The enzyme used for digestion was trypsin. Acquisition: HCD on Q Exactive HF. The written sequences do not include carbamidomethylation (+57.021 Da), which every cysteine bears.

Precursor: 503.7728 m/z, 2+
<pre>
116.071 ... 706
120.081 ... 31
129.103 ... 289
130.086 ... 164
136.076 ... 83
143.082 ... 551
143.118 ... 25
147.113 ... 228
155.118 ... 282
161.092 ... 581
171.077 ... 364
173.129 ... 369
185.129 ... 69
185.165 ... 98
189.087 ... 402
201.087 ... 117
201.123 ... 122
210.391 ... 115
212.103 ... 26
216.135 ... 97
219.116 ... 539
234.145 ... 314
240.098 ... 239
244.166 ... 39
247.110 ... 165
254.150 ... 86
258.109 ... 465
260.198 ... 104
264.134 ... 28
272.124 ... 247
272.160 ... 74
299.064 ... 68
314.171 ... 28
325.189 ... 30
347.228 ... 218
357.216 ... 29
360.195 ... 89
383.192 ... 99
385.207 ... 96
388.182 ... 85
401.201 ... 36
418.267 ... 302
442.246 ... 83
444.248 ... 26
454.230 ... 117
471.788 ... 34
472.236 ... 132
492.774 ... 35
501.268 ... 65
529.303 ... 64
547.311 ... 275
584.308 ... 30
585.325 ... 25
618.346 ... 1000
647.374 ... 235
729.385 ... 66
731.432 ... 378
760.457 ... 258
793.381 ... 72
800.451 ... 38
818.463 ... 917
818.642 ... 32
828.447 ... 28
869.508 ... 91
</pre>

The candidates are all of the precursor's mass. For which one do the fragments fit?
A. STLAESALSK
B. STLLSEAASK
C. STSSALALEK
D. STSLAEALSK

Candidate D. Matched b and y ions stand at 6 for A, 4 for B, 4 for C and 9 for D.

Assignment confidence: secure, 99%
Annotation: [(618.346, "y6"), (818.463, "y8"), (161.092, "a2"), (258.109, "b3-H2O"), (189.087, "b2"), (731.432, "y7"), (173.129, "internal SL-CO"), (171.077, "b2-H2O"), (234.145, "y2"), (418.267, "y4"), (129.103, "y1-H2O"), (547.311, "y5"), (272.124, "internal AEA"), (147.113, "y1"), (347.228, "y3"), (130.086, "y1-NH3"), (201.123, "internal SL"), (201.087, "internal AE"), (216.135, "y2-H2O"), (385.207, "internal LAEA"), (254.150, "internal SLA-H2O"), (272.160, "internal SLA"), (185.129, "internal LA"), (529.303, "y5-H2O"), (800.451, "y8-H2O"), (401.201, "internal SLAE"), (357.216, "y7-H2O^2"), (314.171, "internal LAE")]